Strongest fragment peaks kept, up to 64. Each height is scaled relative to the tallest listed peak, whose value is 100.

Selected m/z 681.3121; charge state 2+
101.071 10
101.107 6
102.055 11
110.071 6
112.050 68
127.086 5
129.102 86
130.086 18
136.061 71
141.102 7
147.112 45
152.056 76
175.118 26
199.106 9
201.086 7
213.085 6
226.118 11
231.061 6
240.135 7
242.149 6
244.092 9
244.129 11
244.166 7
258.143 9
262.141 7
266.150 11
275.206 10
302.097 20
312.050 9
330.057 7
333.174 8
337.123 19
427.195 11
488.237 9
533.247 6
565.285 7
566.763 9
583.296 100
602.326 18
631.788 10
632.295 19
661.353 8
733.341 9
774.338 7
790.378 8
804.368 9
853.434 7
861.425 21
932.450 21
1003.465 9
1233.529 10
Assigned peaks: y1 +K at 147.112, y2 +N(deam) at 262.141, y3 +A at 333.174, y5 +AE at 533.247, y7 +AE at 733.341, y8 +A at 804.368, y9 +Q at 932.450, y10 +A at 1003.465, y12 +DD at 1233.529, b2 +KD at 244.129, y1-H2O at 129.102, y1-NH3 at 130.086, b2-H2O at 226.118, a1 at 101.107, immonium Q at 101.071, immonium E at 102.055
Likeliest peptide: KDDAQAAEAEAN(deam)K
ID confidence: 0.99
Calculated mass: 1360.6107 Da | Share of listed intensity explained: 30% | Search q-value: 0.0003 | Neutral mass: 1360.610 Da | Stretches of unproven order: A7-E8, A9-E10

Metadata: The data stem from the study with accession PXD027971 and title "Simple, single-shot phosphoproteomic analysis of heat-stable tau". Species listed for the study: Macaca mulatta and Rattus norvegicus. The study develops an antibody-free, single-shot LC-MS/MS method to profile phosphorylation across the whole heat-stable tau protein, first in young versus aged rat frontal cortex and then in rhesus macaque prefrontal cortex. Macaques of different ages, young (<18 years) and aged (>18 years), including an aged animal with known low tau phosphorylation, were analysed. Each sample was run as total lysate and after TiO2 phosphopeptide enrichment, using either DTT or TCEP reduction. Sample details: material: dorsolateral prefrontal cortex; time: 19.5 years of age; age group: aged, low tau phosphorylation; extract: heat-stable fraction, TiO2 phosphopeptide enrichment. Digested with trypsin. Instrument of acquisition: Q Exactive.